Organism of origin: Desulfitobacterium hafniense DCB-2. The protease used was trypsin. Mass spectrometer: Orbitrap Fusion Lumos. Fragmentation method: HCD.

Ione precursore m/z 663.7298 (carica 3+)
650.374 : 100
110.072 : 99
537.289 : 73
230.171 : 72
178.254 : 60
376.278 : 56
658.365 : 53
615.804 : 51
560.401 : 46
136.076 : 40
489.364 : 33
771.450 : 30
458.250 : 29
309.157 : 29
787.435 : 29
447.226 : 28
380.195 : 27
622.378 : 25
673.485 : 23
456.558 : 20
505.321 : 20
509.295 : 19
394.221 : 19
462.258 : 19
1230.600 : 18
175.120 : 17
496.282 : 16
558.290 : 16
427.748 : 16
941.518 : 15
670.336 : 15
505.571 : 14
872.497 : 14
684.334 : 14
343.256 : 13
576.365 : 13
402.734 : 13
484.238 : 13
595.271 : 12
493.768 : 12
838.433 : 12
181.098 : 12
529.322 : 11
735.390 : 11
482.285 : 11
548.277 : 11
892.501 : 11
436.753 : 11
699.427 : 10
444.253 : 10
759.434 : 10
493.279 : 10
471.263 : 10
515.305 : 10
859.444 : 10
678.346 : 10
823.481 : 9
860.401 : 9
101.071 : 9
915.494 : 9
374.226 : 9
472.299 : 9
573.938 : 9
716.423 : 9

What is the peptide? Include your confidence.
(tmt)-VAEEITSAGGTALAIK(tmt)
Posterior probability: 99%
Alternative assignments: none

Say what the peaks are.
y1 (376.278), y2 (489.364), y3 (560.401), y4 (673.485), b3 (529.322), b4 (658.365), b5 (771.450), b6 (872.497), b7-H2O (941.518), intact tag (230.171)

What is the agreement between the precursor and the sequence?
The deviation from the calculated m/z of 663.7259 is +5.8 ppm.

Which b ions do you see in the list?
b3, b4, b5 and b6.

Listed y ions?
y1, y2, y3 and y4.

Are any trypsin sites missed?
Zero.